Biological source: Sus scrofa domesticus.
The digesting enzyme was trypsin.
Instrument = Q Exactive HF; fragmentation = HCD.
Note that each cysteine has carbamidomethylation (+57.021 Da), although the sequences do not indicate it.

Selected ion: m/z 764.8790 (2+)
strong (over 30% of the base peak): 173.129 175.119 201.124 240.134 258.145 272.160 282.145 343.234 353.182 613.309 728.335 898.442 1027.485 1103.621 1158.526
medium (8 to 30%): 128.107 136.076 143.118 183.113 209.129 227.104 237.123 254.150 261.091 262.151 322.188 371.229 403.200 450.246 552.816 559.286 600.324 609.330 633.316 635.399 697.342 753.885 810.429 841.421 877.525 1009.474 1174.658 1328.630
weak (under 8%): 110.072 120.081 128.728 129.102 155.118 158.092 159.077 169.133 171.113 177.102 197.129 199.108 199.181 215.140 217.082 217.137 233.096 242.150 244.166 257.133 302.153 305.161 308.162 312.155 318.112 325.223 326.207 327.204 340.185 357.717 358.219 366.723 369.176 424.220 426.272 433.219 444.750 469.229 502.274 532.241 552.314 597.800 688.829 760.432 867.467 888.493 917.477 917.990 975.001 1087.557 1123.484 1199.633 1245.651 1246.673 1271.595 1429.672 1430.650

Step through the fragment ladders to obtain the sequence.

Precursor at m/z 764.8790 and 2+, hence neutral mass 1527.743 Da.

The y-ion series, read from the C-terminus, with a start of 19.018 (water plus a proton):
y1 175.119: +156.101 = R
y2 322.188: +147.069 = F
y3 450.246: +128.058 = Q
y4 613.309: +163.063 = Y
y5 728.335: +115.026 = D
y6 841.421: +113.086 = L/I
y7 898.442: +57.021 = G
y8 1027.485: +129.043 = E
y9 1158.526: +131.041 = M
y11 1328.630: +170.104 = a gap, perhaps A + V, or G + L/I
y12 1429.672: +101.042 = T
MH+ exceeds the last y ion by 99.08, corresponding to V

The b-ion series, read from the N-terminus, with a start of 1.007 (one proton):
b2 201.124: +200.117 = a gap, perhaps L/I + S, or T + V
b3 258.145: +57.021 = G
b4 371.229: +113.084 = L/I
b5 502.274: +131.045 = M

The match is the peptide VTGLMEGLDYQFR. Its calculated mass is 1527.739 Da. Caveat: nothing in these steps tells L from I.

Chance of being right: 99%
Annotation: F immonium 120.08, Y immonium 136.08, internal-GL-CO 143.12, y1-NH3 158.09, internal-TG 159.08, internal-GL 171.11, a2 173.13, y1 175.12, b2-H2O 183.11, b2 201.12, internal-ME-CO 233.10, b3-H2O 240.13, internal-TGL-H2O 254.15, b3 258.15, internal-ME 261.09, internal-TGL 272.16, internal-GLM 302.15, y2-NH3 305.16, internal-MEG 318.11, y2 322.19, a4 343.23, b4 371.23, internal-TGLM 403.20, y3-NH3 433.22, y3 450.25, b5 502.27, y4 613.31, y5 728.34, y6 841.42, y7 898.44, y8-H2O 1009.47, y8 1027.49, y9 1158.53, y11 1328.63, y12 1429.67